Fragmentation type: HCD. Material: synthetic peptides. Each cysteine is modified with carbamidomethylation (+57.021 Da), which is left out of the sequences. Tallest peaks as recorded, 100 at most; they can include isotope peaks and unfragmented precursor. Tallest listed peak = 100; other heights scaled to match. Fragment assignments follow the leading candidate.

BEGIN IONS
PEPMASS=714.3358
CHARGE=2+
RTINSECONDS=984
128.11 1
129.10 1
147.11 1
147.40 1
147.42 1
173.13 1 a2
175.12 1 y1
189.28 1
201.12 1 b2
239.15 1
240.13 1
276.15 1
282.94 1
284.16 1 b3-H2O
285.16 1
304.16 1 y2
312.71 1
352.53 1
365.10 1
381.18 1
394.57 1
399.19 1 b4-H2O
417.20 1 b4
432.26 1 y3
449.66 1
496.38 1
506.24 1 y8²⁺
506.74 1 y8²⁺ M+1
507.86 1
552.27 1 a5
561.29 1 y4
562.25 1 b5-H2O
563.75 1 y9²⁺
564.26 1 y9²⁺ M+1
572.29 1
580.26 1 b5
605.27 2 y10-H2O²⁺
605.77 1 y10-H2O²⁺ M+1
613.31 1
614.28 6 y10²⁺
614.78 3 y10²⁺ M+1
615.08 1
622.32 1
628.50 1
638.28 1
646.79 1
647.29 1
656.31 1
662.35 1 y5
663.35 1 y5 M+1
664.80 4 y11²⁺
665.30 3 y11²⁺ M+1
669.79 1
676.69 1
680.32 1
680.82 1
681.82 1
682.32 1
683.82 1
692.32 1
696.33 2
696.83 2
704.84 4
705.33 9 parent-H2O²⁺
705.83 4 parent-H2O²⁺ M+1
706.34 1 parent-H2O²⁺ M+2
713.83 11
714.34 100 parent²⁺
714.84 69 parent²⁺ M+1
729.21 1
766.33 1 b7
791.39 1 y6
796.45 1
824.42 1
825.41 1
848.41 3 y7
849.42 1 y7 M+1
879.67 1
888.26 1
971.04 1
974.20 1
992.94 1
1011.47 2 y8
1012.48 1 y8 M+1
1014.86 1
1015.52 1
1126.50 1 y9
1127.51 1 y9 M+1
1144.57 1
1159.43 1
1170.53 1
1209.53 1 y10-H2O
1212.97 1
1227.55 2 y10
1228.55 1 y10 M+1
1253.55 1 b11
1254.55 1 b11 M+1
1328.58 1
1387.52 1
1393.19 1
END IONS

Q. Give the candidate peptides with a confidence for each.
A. VTTDYGETEKER, 99%

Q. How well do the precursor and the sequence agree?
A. Using the theoretical m/z of 714.3361, one obtains an error of -0.4 ppm.